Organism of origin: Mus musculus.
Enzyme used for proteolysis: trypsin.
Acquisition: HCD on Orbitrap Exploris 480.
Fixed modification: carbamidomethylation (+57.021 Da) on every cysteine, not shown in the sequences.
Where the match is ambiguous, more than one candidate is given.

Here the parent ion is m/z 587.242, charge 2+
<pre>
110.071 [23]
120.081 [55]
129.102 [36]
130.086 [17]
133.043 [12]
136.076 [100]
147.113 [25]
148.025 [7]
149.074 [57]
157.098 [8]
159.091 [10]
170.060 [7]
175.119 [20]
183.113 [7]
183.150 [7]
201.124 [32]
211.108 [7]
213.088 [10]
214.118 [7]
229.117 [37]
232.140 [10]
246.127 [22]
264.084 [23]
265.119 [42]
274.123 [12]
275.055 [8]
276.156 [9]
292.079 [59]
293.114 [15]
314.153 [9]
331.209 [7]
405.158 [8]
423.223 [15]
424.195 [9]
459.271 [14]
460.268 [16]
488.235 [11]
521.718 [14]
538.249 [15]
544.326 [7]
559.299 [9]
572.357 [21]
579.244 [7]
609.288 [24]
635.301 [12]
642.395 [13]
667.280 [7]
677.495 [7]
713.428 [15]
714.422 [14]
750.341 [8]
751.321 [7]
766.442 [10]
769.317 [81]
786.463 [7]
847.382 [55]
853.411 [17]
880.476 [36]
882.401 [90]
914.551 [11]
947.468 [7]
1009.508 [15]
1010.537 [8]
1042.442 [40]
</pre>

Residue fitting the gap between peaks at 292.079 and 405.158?
Between the peaks lies a gap of 113.079, matching leucine or isoleucine (L/I), for which the residue mass is 113.084.

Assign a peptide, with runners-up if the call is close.
MCICADFEK [firm, 99%]

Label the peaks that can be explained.
147.113,y1
276.156,y2
423.223,y3
538.249,y4
609.288,y5
769.317,y6
882.401,y7
1042.442,y8
521.718,y8++
292.079,b2
405.158,b3
129.102,y1-H2O
130.086,y1-NH3
264.084,a2
120.081,F immonium
133.043,C(cam) immonium

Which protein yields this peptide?
Aspartate--tRNA ligase, cytoplasmic (Dars1, Q922B2), residues 256 to 264.

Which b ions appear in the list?
b2 and b3.

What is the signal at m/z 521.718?
That peak, m/z 521.718, is y8++: the last 8 residues (CICADFEK), charge 2+.